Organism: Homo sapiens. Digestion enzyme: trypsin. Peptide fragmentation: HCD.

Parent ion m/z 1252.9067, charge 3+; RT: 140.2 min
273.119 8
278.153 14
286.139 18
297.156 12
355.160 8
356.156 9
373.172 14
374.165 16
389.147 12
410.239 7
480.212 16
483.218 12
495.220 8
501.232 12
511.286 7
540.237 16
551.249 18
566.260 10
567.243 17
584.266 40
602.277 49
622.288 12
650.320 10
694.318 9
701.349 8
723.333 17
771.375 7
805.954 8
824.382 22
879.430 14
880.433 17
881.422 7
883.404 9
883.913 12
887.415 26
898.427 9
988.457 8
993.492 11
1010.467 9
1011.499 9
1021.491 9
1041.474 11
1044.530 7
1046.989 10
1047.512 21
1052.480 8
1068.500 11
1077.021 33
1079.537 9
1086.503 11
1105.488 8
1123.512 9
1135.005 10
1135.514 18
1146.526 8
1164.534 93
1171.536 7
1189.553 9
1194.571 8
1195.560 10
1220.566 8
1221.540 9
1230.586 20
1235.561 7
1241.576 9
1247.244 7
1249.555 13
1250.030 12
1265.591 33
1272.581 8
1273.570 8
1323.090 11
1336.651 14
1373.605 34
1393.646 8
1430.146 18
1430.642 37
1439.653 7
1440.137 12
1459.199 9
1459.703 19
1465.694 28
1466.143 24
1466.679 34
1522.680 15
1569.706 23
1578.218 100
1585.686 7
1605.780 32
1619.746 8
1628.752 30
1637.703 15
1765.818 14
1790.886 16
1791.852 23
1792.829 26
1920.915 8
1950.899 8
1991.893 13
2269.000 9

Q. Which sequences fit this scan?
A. DLGSQTPQALTFNDGMSEVKDEQTPGWTTAASDMK
Confidence in the match: firm, 99%

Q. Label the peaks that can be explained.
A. y29^2 = 1578.218 | y11 = 1164.534 | b6 = 602.277 | b6-H2O = 584.266 | y26^2+i = 1430.642 | y25^2 = 1373.605 | y12 = 1265.591 | y30^2 = 1628.752 | y29-NH3^2 = 1569.706 | y8 = 824.382 | b3 = 286.139 | y5 = 551.249 | y21^2+i = 1135.514 | y26^2 = 1430.146 | b9-H2O = 880.433 | y7 = 723.333 | int. GSQT = 374.165 | y4 = 480.212 | y15 = 1637.703 | y14 = 1522.680 | b4 = 373.172 | y2 = 278.153 | y16 = 1765.818 | b19 = 1991.893 | y23^2 = 1249.555 | int. PQA = 297.156 | b5 = 501.232 | b5-H2O = 483.218 | y6 = 622.288 | y16^2+i = 883.913 | y24^2 = 1323.090 | b10-H2O = 993.492 | y21^2 = 1135.005 | y21 = 2269.000 | b9 = 898.427 | y16^2 = 883.404 | y9 = 1010.467 | b10 = 1011.499 | y18-H2O^2 = 988.457 | b4-H2O = 355.160 | y13 = 1393.646 | y11-H2O = 1146.526 | int. GSQ = 273.119 | y30-H2O^2 = 1619.746 | int. PQALT = 511.286 | int. PQAL = 410.239 | precursor-NH3^3 = 1247.244

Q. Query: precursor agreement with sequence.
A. The error is +1.4 ppm, given a calculated m/z of 1252.9050.

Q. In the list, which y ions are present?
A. y2, y4, y5, y6, y7, y8, y9, y11, y12, y13, y14, y15, y16, y21, y23, y24, y25, y26, y29 and y30.